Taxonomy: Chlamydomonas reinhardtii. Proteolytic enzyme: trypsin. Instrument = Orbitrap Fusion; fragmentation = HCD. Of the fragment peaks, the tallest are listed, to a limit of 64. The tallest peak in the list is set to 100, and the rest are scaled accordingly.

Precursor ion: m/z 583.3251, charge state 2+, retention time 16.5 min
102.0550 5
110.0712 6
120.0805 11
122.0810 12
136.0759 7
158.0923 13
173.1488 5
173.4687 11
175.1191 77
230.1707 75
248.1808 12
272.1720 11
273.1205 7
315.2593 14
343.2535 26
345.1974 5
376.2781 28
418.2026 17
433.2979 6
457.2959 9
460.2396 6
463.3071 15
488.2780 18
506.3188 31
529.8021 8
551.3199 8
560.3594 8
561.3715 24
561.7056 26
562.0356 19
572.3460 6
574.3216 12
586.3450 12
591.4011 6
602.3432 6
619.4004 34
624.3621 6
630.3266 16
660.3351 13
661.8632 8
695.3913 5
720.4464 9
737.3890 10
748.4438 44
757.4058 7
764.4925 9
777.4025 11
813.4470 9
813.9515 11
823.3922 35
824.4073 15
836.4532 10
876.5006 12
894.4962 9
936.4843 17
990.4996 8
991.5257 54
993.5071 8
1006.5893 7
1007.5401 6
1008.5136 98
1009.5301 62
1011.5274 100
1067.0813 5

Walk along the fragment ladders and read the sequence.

The precursor has m/z 583.3251 and charge 2+, which gives a neutral mass of 1164.636 Da.

The y-ion series, read from the C-terminus, with a start of 19.018 (water plus a proton):
y1 175.1191: +156.1013 = R
y3 418.2026: +243.0835 = a gap that fits D + Q, or E + N, or G + W (order open)
y5 660.3351: +242.1325 = a gap that fits E + L/I (order open)
y6 823.3922: +163.0571 = Y
Taking the last y ion from MH+ leaves 342.25 = L/I with the terminal +229.16

For the b series, read from the N-terminus and start from a proton (1.007):
b1 343.2535: +342.2462 = L/I with the terminal +229.16
b2 506.3188: +163.0653 = Y
b3 619.4004: +113.0816 = L/I
b4 748.4438: +129.0434 = E
b5 876.5006: +128.0568 = Q
b6 991.5257: +115.0251 = D
Difference between MH+ less water and the last b ion: 156.11 = R

Spectrum assigned to (+229.16)-LYLEQDR (calc. 1164.634 Da). The masses do not tell L from I, so that choice is not read from the ladders.

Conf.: 99%
Interpreted peaks: imm E (102.0550), imm Y (136.0759), y1-NH3 (158.0923), y1 (175.1191), cleaved tag (230.1707), y2-NH3 (273.1205), a1 (315.2593), b1 (343.2535), y3 (418.2026), b2 (506.3188), precursor-H2O++ (574.3216), a3 (591.4011), b3 (619.4004), y5 (660.3351), a4 (720.4464), b4 (748.4438), y6 (823.3922), b5 (876.5006), b6 (991.5257)